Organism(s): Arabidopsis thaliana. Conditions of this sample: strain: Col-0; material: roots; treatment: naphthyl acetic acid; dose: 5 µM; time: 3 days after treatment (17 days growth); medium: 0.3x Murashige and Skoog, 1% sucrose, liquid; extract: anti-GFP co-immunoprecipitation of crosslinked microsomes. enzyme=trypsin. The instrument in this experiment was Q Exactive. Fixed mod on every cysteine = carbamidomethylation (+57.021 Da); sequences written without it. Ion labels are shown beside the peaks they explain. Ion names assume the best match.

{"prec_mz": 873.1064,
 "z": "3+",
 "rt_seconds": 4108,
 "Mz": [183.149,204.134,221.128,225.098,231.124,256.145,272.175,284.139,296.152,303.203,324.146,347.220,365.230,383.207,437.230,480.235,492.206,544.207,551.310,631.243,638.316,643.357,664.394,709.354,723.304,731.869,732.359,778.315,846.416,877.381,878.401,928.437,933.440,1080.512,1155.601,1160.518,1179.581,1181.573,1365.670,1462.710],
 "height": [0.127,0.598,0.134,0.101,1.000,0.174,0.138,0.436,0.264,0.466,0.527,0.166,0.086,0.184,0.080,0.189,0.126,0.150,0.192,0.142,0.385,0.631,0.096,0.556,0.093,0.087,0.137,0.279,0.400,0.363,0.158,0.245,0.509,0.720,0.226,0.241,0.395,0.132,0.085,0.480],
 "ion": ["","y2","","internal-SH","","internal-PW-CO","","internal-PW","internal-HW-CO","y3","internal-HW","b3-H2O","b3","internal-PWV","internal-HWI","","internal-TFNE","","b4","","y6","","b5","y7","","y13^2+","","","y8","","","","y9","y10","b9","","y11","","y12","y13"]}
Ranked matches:
1. VKHWITFNEPWVFSHAGYDVGK	0.99
PTMs: none
Formula: C126H173N31O31
Calculated monoisotopic mass: 2616.2914 Da
Precursor mass error: +2.3 ppm
Intensity explained: 64%
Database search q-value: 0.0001
Measured neutral mass: 2616.297 Da